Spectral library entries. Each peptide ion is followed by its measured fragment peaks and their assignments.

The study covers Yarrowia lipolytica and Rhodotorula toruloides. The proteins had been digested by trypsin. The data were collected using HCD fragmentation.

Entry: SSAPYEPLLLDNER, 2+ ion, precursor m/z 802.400
120.080,0.01
136.074,0.02 [Imm-Y]
157.059,0.04 [b2-H2O]
169.095,0.01 [internal-AP]
175.117,0.02 [y1]
178.316,0.04
228.096,0.08 [b3-H2O]
233.126,0.13 [internal-PY-CO]
261.121,0.15 [internal-PY]
293.111,0.02 [internal-YE]
325.148,0.01 [b4-H2O]
332.158,0.02 [internal-APY]
362.169,0.02
390.112,0.01
390.164,0.25 [internal-PYE]
418.203,0.07 [y3]
461.203,0.03 [internal-APYE]
477.196,0.02
478.227,0.01 [a5]
485.271,0.03 [y8²⁺]
506.221,0.02 [b5]
530.217,0.01
533.230,0.07 [y4]
549.793,0.02 [y9²⁺]
599.242,0.02
607.273,0.01 [a6]
617.256,0.04 [b6-H2O]
635.265,0.04 [b6]
646.314,0.09 [y5]
670.845,0.03 [y11-H2O²⁺]
679.714,0.02
679.849,0.40 [y11²⁺]
708.340,0.01
713.384,0.02 [internal-PYEPLL]
715.369,0.09 [y12²⁺]
759.397,0.07 [y6]
820.417,0.01
872.484,0.04 [y7]
951.500,0.02
958.509,0.01
969.294,0.01
969.535,1.00 [y8]
1037.539,0.02
1039.510,0.02
1080.569,0.04 [y9-H2O]
1098.579,0.20 [y9]
1224.577,0.02
1225.603,0.02
1261.642,0.12 [y10]
1358.695,0.20 [y11]
1429.789,0.01
Reliability: 99%

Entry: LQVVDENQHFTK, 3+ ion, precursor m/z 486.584
110.071,0.05 [Imm-H]
129.102,0.08 [y1-H2O]
131.117,0.14
141.065,0.06
147.112,0.08 [y1]
159.076,0.08
171.149,0.21
173.092,0.07
175.119,0.05
185.056,0.14
187.071,0.19
199.144,0.06
201.069,0.58
201.088,0.08
213.087,0.07
225.124,0.11 [b2-NH3]
238.082,0.15
240.098,0.08
242.150,0.31 [b2]
248.160,0.06 [y2]
256.093,1.00
258.109,0.14
272.107,0.22
284.089,0.04
286.141,0.07
299.135,0.07
300.102,0.16
300.156,0.13
309.120,0.04
316.099,0.13
327.130,0.16
341.219,0.05 [b3]
344.091,0.45
369.126,0.06
371.140,0.09
387.142,0.21
395.229,0.05 [y3]
397.118,0.12
397.173,0.05
398.104,0.05
415.129,0.85
415.184,0.07
442.885,0.06
443.125,0.06
452.218,0.06 [y7²⁺]
458.173,0.05
458.292,0.08
469.140,0.07
509.734,0.41 [y8²⁺]
532.284,0.05 [y4]
559.268,0.31 [y9²⁺]
608.803,0.22 [y10²⁺]
663.827,0.07 [y11-H2O²⁺]
664.319,0.15 [y11-NH3²⁺]
674.326,0.07
685.325,0.04
686.333,0.09
774.390,0.09 [y6]
799.415,0.11
870.447,0.08
903.433,0.06 [y7]
1000.455,0.05 [y8-H2O]
1018.460,0.52 [y8]
1117.527,0.10 [y9]
Reliability: 99%

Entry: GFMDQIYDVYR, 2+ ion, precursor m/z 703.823
119.054,0.02
120.080,0.13 [Imm-F]
175.118,0.06 [y1]
177.101,0.41 [a2]
178.309,0.03
178.328,0.07
197.127,0.03
205.096,0.21 [b2]
218.149,0.04
227.103,0.05
230.112,0.02
244.092,0.06 [internal-DQ]
247.074,0.07 [internal-MD]
251.122,0.02
264.097,0.02
265.505,0.02
272.928,0.02
291.115,0.05
310.121,0.02
336.137,0.07 [b3]
338.182,0.16 [y2]
340.187,0.03
357.174,0.02 [internal-DQI]
375.086,0.03
375.133,0.12 [internal-MDQ]
394.140,0.03 [internal-FMD]
401.215,0.03
429.208,0.03
437.251,0.13 [y3]
448.183,0.02
451.164,0.07 [b4]
468.191,0.03
469.739,0.03 [y7-H2O²⁺]
478.743,0.03 [y7²⁺]
488.220,0.04
503.224,0.02
527.743,0.03 [y8-NH3²⁺]
552.277,0.24 [y4]
561.208,0.03 [b5-H2O]
562.188,0.03
579.222,0.04 [b5]
601.779,0.04 [y9²⁺]
635.272,0.03
647.288,0.02
654.319,0.16
657.275,0.03
664.314,0.02 [a6]
674.293,0.04 [b6-H2O]
692.305,0.07 [b6]
694.843,0.03
715.195,0.02
715.339,1.00 [y5]
828.423,0.56 [y6]
938.470,0.03 [y7-H2O]
939.451,0.10 [y7-NH3]
956.480,0.29 [y7]
968.441,0.05
1054.475,0.09 [y8-NH3]
1071.506,0.75 [y8]
1081.522,0.05
1188.151,0.02
1202.546,0.37 [y9]
1210.579,0.05
1271.276,0.02
Reliability: 99%